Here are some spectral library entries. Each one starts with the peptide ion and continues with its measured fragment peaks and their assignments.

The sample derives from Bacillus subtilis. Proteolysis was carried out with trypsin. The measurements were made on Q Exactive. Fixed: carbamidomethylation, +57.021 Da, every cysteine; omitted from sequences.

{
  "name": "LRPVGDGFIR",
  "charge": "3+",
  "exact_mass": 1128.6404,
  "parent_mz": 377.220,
  "mz_values": [120.081, 127.049, 129.102, 136.075, 143.117, 149.024, 157.133, 169.086, 169.132, 173.055, 175.118, 177.102, 183.101, 197.128, 210.025, 219.662, 253.165, 262.119, 263.120, 270.191, 271.175, 286.182, 288.203, 319.015, 325.233, 369.173, 435.273, 438.321, 466.311, 492.297, 493.291, 499.777, 523.333, 571.351, 607.321, 638.360, 646.333, 659.318, 664.340, 695.388],
  "intensity_values": [79, 7, 13, 14, 17, 6, 32, 7, 35, 12, 48, 14, 18, 15, 35, 100, 57, 7, 23, 32, 14, 41, 85, 13, 17, 7, 20, 12, 20, 57, 12, 6, 17, 26, 18, 13, 22, 7, 20, 17],
  "annotation": ["imm(F)", "", "", "", "", "", "", "", "internal PV-CO", "internal GD", "y1", "", "", "internal PV", "", "", "b2-NH3", "", "", "b2", "y2-NH3", "", "y2", "", "", "", "y3", "a4", "b4", "y4", "", "y9-H2O 2+", "b5", "", "y5", "b6", "y6-H2O", "", "y6", "b7"]
}
Confidence: secure, 99%

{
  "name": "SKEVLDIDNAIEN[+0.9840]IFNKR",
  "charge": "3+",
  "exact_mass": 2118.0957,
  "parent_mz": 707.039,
  "mz_values": [120.081, 123.080, 129.102, 130.086, 136.075, 147.111, 175.118, 185.127, 185.163, 198.122, 201.123, 207.114, 216.133, 229.116, 243.134, 345.179, 417.254, 518.283, 557.326, 564.318, 677.411, 724.373, 768.391, 777.380, 781.902, 792.439, 830.422, 838.426, 888.482, 904.445, 921.485, 922.461, 943.984, 952.487, 1034.533, 1085.519, 1086.538, 1105.571, 1208.640, 1334.650],
  "intensity_values": [42, 8, 100, 7, 19, 7, 8, 7, 22, 9, 11, 7, 43, 8, 7, 23, 6, 7, 8, 28, 19, 7, 9, 7, 10, 30, 9, 33, 19, 7, 72, 24, 6, 43, 20, 28, 7, 10, 6, 8],
  "annotation": ["imm(F)", "", "", "", "", "", "y1", "internal AI", "", "b2-H2O", "internal EV-CO", "", "b2", "internal EV", "internal IE", "b3", "y3", "", "b5", "y4", "y5", "y12 2+", "", "", "y13 2+", "y6", "", "y14 2+", "", "y7-NH3", "y7", "", "y16-NH3 2+", "y16 2+", "", "", "", "", "", "y11"]
}
Confidence: secure, 98%